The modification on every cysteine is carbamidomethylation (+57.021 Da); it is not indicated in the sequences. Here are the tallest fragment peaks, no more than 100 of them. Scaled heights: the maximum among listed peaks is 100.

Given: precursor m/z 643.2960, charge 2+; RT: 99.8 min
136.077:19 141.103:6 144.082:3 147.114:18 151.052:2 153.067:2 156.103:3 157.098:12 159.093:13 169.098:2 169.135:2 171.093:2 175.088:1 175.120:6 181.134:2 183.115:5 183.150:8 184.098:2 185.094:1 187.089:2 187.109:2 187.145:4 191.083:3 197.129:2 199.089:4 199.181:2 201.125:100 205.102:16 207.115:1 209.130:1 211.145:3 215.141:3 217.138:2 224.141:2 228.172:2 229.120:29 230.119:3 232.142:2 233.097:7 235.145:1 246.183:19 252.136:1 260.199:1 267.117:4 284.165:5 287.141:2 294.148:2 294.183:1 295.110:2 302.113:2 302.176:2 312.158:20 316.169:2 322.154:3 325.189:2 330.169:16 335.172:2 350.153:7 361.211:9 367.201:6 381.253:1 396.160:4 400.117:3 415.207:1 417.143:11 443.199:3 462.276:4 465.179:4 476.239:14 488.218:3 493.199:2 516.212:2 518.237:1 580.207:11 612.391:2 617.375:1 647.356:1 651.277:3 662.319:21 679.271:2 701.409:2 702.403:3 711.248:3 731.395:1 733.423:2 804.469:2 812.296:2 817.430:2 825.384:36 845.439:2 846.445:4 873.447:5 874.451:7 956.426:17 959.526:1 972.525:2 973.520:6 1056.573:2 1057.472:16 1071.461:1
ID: DLTMYWDDVK, probability 99%
Chemical formula: C58H84N12O19S
Mass error: +6.1 ppm
Share of listed intensity explained: 69%
Bonds covered: 8 of 9
Precursor neutral mass: 1284.577 Da
Cleavage: one end was not made by the enzyme
Matched peaks: {"147.11": "y_1", "246.18": "y_2", "361.21": "y_3", "476.24": "y_4", "662.32": "y_5", "825.38": "y_6", "956.43": "y_7", "1057.47": "y_8", "229.12": "b_2", "330.17": "b_3", "228.17": "y_2-H2O", "312.16": "b_3-H2O", "443.20": "b_4-H2O", "201.13": "a_2", "302.18": "a_3", "187.15": "internal LT-CO", "197.13": "internal LT-H2O", "205.10": "internal TM-CO", "215.14": "internal LT", "233.10": "internal TM", "350.15": "internal YW", "396.16": "internal TMY", "417.14": "internal WDD", "465.18": "internal YWD", "516.21": "internal WDDV", "580.21": "internal YWDD", "136.08": "Y immonium", "159.09": "W immonium"}

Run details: Sample: Bombyx mori. Experimental condition: material: whole animal; time: egg, freshly laid (white); stage: egg. Proteolysis was carried out with trypsin. Acquisition details: instrument Orbitrap Exploris 480, fragmentation HCD.